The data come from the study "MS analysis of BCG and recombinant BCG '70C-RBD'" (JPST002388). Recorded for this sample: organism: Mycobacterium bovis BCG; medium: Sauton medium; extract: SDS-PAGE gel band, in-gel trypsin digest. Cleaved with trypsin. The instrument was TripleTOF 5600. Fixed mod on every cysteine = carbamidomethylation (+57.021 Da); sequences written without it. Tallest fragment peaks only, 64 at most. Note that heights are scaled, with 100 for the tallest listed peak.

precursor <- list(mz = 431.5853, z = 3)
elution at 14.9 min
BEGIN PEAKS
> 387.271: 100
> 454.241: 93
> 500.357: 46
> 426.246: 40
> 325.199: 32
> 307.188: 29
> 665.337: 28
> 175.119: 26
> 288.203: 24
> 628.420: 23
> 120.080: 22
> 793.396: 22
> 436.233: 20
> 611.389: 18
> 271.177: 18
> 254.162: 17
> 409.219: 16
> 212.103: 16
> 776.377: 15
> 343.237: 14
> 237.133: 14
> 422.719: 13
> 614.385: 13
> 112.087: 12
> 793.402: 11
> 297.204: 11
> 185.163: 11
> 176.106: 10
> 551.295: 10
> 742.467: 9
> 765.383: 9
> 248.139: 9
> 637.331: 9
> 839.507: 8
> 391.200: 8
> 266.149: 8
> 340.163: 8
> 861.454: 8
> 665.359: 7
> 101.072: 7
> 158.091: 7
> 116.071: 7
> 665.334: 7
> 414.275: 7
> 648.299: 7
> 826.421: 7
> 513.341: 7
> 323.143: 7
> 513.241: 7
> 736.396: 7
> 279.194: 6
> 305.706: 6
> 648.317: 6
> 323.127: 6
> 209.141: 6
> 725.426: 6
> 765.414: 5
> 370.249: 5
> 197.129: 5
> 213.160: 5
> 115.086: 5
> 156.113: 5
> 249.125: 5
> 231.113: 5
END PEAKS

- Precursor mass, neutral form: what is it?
  1291.734 Da, where the mass equals 3 times (m/z − 1.00728).

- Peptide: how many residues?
  Length: 11 residues.

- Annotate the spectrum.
  175.119 (y1), 288.203 (y2), 387.271 (y3), 500.357 (y4), 628.420 (y5), 839.507 (y7), 254.162 (b2), 325.199 (b3), 454.241 (b4), 551.295 (b5), 665.337 (b6), 793.396 (b7), 158.091 (y1-17), 271.177 (y2-17), 370.249 (y3-17), 611.389 (y5-17), 725.426 (y6-17), 237.133 (b2-17), 307.188 (b3-18), 436.233 (b4-18), 648.317 (b6-17), 776.377 (b7-17), 297.204 (a3), 426.246 (a4), 185.163 (int IV-28), 212.103 (int PN), 213.160 (int IV), 340.163 (int PNQ), 101.072 (imm(Q)), 112.087 (imm(R-17))

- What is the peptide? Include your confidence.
  RPAEPNQIVLR
Match confidence: 99%

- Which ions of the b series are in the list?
  b2, b3, b4, b5, b6 and b7.

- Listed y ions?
  y1, y2, y3, y4, y5 and y7.